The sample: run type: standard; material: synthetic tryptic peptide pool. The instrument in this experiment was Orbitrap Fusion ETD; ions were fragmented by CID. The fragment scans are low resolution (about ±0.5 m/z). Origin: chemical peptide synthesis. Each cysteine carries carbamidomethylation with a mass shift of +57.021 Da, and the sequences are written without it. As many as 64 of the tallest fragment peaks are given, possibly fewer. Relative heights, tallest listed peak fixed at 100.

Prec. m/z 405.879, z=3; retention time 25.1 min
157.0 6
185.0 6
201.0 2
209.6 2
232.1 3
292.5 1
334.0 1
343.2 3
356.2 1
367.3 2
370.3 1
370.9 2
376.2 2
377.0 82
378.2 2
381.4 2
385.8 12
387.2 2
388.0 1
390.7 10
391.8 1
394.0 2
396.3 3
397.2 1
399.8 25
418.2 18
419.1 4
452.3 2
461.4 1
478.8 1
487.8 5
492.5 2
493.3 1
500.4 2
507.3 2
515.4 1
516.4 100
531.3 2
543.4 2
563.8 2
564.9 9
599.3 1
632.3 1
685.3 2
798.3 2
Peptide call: SPGARDTLWGR (0.99)
Formula: C52H82N18O16
Calculated mass: 1214.6156 Da
Bonds covered: 6 of 10
Neutral mass: 1214.615 Da
Assigned peaks:
157.0 6 ?
185.0 6 b2
201.0 2 ?
209.6 2 y3²⁺
232.1 3 y2
292.5 1 ?
334.0 1 ?
343.2 3 b7²⁺
356.2 1 ?
367.3 2 ?
370.3 1 ?
370.9 2 ?
376.2 2 ?
377.0 82 y10³⁺
378.2 2 ?
381.4 2 ?
385.8 12 ?
387.2 2 ?
388.0 1 ?
390.7 10 b8-H2O²⁺
391.8 1 ?
394.0 2 ?
396.3 3 ?
397.2 1 ?
399.8 25 b8²⁺
418.2 18 y3
419.1 4 y3 M+1
452.3 2 ?
461.4 1 ?
478.8 1 ?
487.8 5 y8²⁺
492.5 2 ?
493.3 1 ?
500.4 2 ?
507.3 2 ?
515.4 1 ?
516.4 100 y9²⁺
531.3 2 ?
543.4 2 ?
563.8 2 ?
564.9 9 y10²⁺
599.3 1 ?
632.3 1 ?
685.3 2 ?
798.3 2 ?